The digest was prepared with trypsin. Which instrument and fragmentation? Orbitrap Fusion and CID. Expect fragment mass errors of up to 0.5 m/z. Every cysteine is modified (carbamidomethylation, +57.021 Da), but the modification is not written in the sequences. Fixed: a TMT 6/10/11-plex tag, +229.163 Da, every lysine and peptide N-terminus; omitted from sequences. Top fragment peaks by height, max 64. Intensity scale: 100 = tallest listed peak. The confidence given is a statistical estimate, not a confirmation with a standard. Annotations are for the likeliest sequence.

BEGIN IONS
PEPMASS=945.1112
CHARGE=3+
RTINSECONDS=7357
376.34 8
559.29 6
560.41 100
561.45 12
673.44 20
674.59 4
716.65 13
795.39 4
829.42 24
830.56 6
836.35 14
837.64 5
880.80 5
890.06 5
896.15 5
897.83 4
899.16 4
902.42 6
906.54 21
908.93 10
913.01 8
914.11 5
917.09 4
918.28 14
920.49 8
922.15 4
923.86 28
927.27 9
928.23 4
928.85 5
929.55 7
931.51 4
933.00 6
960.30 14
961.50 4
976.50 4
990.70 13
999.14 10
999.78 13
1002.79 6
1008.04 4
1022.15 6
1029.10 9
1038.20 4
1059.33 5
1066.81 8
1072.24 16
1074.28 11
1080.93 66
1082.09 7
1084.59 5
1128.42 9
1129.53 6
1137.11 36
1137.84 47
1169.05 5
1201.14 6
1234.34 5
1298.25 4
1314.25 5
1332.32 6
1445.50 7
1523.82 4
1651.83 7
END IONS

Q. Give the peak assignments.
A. 376.34 y1; 560.41 y3; 673.44 y4; 836.35 y5; 829.42 b6; 960.30 b7; 1523.82 b11; 1651.83 b12; 906.54 b13(2+); 999.78 b15(2+); 1080.93 b16(2+); 1137.84 b17(2+); 990.70 b15-18(2+); 1072.24 b16-18(2+); 1128.42 b17-18(2+); 561.45 y3 M+1; 674.59 y4 M+1; 830.56 b6 M+1; 961.50 b7 M+1

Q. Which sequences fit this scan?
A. MANGLIMNCCEQCGEYLPSK (confident, 99%)

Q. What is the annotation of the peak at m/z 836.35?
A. You are looking at y5 at m/z 836.35, which corresponds to the last 5 residues (YLPSK), charge 1+.

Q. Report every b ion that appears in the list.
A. b6, b7, b11, b12, b13, b15, b16 and b17.